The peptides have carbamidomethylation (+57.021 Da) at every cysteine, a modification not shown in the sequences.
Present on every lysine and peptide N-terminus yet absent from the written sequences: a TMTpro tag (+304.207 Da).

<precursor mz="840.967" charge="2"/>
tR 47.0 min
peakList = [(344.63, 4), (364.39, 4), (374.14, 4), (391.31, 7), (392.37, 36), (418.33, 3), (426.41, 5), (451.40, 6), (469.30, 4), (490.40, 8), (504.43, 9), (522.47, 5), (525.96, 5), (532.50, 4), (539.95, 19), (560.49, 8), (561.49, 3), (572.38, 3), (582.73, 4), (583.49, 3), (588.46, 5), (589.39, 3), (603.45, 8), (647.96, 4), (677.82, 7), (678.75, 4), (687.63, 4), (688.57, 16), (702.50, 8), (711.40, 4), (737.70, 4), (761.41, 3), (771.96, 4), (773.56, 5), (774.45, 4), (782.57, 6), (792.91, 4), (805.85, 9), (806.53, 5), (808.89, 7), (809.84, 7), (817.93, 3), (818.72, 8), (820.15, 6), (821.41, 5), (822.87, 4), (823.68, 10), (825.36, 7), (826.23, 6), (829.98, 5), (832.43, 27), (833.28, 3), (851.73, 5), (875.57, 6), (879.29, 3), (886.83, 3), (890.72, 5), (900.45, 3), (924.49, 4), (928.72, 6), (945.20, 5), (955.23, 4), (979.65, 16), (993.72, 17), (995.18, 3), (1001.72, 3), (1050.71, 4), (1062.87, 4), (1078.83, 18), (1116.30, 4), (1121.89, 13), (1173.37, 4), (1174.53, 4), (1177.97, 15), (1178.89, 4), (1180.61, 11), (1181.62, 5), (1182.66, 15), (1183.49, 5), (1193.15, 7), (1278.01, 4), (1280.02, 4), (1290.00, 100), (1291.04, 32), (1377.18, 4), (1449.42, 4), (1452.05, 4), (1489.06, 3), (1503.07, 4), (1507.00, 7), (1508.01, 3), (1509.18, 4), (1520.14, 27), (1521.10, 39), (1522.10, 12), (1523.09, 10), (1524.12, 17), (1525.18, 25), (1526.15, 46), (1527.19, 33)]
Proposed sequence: SPAQYQVVLSER, high, 99%
Mods: only the fixed ones; Calculated mass: 1679.9167 Da; Intensity explained: 40%; Cleavages seen: 9 of 11; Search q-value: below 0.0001; From protein: Nicotinate phosphoribosyltransferase (NAPRT, Q6XQN6); Protein's organism: Homo sapiens; Residues the ladder does not order: P2-A3, S10-E11
Labelled peaks: 391.31 y3+, 504.43 y4+, 603.45 y5+, 702.50 y6+, 993.72 y8+, 1121.89 y9+, 1290.00 y11+, 392.37 b1+, 560.49 b3+, 688.57 b4+, 851.73 b5+, 979.65 b6+, 1078.83 b7+, 1177.97 b8+, 1507.00 b11+, 1489.06 b11-H2O+, 364.39 a1+, 532.50 a3+, 823.68 a5+, 832.43 precursor-H2O++, 1178.89 b8+ M+1, 1291.04 y11+ M+1, 1508.01 b11+ M+1

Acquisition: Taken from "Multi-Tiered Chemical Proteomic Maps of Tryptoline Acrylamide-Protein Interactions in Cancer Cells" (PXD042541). Material from Homo sapiens was analysed. Experimental condition: strain: Ramos; material: cells. Enzyme: trypsin. The method of fragmentation was CID. Fragment tolerance: 0.5 m/z.